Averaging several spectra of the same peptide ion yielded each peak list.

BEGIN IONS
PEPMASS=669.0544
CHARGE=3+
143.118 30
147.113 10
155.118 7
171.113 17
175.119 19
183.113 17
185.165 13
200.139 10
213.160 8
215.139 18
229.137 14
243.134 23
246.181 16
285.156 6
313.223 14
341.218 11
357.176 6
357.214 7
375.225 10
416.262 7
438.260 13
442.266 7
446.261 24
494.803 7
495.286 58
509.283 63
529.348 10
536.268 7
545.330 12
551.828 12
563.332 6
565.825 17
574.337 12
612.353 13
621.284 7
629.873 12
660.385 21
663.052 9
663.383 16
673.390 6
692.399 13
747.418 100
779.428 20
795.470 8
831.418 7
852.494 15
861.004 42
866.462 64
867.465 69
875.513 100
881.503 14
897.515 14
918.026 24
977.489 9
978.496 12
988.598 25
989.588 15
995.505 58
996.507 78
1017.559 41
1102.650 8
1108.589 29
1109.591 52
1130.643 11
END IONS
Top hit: GLNPTRAIGHIKSMLLQR
Confidence: 0.99
Mods: none; Calculated mass: 2004.1415 Da; Explained intensity: 47%; Bonds covered: 10 of 17; From protein: Succinate dehydrogenase iron-sulfur subunit (sdhB, P07014); Residues: 219-236; Taxon: Escherichia coli; Residues the ladder does not order: G1-L2, P4-G9, L16-Q17
Explained peaks: 175.119 [y1] | 416.262 [y3] | 529.348 [y4] | 660.385 [y5] | 747.418 [y6] | 875.513 [y7] | 438.260 [y7^2] | 988.598 [y8] | 494.803 [y8^2] | 563.332 [y9^2] | 861.004 [y15^2] | 574.337 [y15^3] | 918.026 [y16^2] | 612.353 [y16^3] | 171.113 [b2] | 285.156 [b3] | 1017.559 [b10] | 509.283 [b10^2] | 1130.643 [b11] | 565.825 [b11^2] | 629.873 [b12^2] | 673.390 [b13^2] | 852.494 [y15-NH3^2] | 143.118 [a2] | 1102.650 [a11] | 663.052 [p-H2O^3] | 663.383 [p-NH3^3] | 989.588 [y8 iso1]

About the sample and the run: Species of origin: Escherichia coli. Fragmented using HCD.